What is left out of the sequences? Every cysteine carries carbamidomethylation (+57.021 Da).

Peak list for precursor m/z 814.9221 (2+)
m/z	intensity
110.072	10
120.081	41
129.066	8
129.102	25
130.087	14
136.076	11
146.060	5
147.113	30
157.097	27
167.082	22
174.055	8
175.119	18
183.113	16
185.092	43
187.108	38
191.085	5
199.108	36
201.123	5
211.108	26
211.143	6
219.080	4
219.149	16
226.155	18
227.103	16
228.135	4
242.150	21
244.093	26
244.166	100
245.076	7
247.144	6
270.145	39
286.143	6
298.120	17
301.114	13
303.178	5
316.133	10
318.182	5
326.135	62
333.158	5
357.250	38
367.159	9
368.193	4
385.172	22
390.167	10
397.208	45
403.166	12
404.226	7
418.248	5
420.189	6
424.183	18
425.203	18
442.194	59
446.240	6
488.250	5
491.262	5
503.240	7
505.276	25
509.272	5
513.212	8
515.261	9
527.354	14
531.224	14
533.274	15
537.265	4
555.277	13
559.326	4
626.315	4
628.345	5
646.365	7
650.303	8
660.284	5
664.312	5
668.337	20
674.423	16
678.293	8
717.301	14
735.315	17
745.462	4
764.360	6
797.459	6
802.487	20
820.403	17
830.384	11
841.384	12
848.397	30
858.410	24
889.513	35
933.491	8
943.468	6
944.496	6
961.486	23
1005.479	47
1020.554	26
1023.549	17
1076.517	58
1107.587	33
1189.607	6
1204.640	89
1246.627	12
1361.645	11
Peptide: (pyro)-QVDVPSMSGAFGILPK (high)
Elemental formula: C74H117N17O22S
Theoretical neutral mass: 1627.8280 Da
Precursor error: +1.0 ppm
Protein's organism: Spodoptera frugiperda
Measured neutral mass: 1627.830 Da
Annotation: Imm-F 120.081, y1-H2O 129.102, y1-NH3 130.087, y1 147.113, a2 183.113, b2 211.108, y2-H2O 226.155, y2 244.166, int PSM-H2O 298.120, int PSM 316.133, int FGI 318.182, b3 326.135, int GAFG 333.158, y3 357.250, a4 397.208, int PSMS 403.166, b4 425.203, y5 527.354, int PSMSGA 531.224, y6 674.423, y7 745.462, y8 802.487, y9 889.513, y10 1020.554, y11 1107.587, y12 1204.640

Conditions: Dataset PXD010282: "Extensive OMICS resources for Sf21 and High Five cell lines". Species in the dataset: Spodoptera frugiperda and Trichoplusia ni. The proteins were cleaved with trypsin. The peak lists were processed by MaxQuant, which moves fragments of known charge to their 1+ m/z.